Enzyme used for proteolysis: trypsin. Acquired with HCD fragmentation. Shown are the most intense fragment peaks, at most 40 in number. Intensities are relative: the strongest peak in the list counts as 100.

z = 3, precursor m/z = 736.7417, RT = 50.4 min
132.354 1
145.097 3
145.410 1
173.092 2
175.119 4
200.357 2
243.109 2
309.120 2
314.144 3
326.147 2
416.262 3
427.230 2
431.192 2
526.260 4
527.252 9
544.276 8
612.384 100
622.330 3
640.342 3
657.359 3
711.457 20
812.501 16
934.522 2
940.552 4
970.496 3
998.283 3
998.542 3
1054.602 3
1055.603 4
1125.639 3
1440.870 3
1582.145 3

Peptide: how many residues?
Residue count: 21.

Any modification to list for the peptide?
The answer is no.

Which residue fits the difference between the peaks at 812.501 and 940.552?
Measured gap 128.051 versus residue mass 128.059: a match to glutamine (Q).

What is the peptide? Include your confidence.
TASGNILAQNLANQTVPVQIR (secure)

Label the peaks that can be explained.
145.10 is a2; 173.09 is b2; 175.12 is y1; 243.11 is internal QN; 314.14 is internal AQN; 416.26 is y3; 427.23 is internal LAQN; 431.19 is b5; 526.26 is b6-H2O; 527.25 is b6-NH3; 544.28 is b6; 612.38 is y5; 657.36 is b7; 711.46 is y6; 812.50 is y7; 940.55 is y8; 970.50 is b10; 1054.60 is y9; 1125.64 is y10

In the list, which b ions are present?
b2, b5, b6, b7 and b10.

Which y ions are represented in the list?
y1, y3, y5, y6, y7, y8, y9 and y10.

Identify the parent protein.
Transcription factor Sp4 (SP4, Q02446), residues 214 to 234.